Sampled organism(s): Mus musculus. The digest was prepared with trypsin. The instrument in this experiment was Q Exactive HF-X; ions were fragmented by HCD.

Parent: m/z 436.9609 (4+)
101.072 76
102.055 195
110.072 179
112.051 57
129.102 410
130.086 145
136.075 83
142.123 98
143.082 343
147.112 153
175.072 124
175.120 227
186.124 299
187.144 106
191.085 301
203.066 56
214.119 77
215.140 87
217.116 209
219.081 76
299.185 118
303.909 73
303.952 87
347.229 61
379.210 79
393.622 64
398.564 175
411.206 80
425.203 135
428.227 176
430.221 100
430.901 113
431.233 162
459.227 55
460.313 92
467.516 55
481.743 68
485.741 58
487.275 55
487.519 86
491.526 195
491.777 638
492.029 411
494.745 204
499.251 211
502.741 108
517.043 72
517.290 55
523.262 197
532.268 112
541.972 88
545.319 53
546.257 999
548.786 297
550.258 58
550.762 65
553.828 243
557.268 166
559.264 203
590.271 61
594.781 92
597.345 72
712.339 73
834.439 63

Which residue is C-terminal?
Arginine (R)

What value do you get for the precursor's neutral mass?
1743.814 Da, where the mass equals 4 times (m/z − 1.00728).

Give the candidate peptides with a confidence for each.
RAAEEAEEAREQAER
Match probability: 0.99

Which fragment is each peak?
- y1, 175.12
- y7^2, 430.22
- y8^2, 494.75
- y9^2, 559.26
- y10^2, 594.78
- b3, 299.19
- b4, 428.23
- b5, 557.27
- y8-18^2, 485.74
- y9-18^2, 550.26
- y9-17^2, 550.76
- b4-17, 411.21
- b13-18^2, 712.34
- immonium Q, 101.07
- immonium E, 102.06

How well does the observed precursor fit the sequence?
The m/z calculates to 436.9607, so the error is +0.5 ppm.

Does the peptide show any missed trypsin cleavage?
Missed after R1 and R10; count 2.